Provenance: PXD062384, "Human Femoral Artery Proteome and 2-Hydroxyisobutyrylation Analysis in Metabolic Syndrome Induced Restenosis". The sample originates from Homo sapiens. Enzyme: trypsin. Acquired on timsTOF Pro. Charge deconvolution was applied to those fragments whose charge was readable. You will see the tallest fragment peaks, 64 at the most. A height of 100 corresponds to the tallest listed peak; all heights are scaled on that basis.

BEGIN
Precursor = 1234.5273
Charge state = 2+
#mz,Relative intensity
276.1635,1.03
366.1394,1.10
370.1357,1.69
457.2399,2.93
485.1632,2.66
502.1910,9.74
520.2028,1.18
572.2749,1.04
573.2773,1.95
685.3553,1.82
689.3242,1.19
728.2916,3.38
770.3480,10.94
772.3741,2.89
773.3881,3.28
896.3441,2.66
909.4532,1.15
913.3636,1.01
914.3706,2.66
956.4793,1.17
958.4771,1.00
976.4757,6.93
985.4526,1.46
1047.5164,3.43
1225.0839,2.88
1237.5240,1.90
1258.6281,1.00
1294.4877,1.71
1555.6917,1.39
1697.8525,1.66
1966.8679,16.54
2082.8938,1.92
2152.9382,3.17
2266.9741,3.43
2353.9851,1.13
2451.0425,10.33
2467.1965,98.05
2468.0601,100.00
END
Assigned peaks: 457.2399 (y3 +FYK), 572.2749 (y4 +D), 685.3553 (y5 +L), 772.3741 (y6 +S), 976.4757 (y8 +GF), 1047.5164 (y9 +A), 1555.6917 (y13), 1966.8679 (y17), 2152.9382 (y19 +AD), 2266.9741 (y20 +N), 2353.9851 (y21 +S), 502.1910 (b5), 728.2916 (b7 +PE), 913.3636 (b9 +GQ), 958.4771 (y8-H2O), 370.1357 (b4-NH3), 485.1632 (b5-NH3), 896.3441 (b9-NH3), 2468.0601 (prec)
Interpretation: NSNADPEGQGYC(+57.02)QAGFSLDFYK (very strong)
Mods: carbamidomethylation on C12
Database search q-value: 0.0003
Source protein: Integrin alpha-8 (ITGA8, P53708)
Position in protein: 189-210
Protein's organism: Homo sapiens
Precursor neutral mass: 2467.040 Da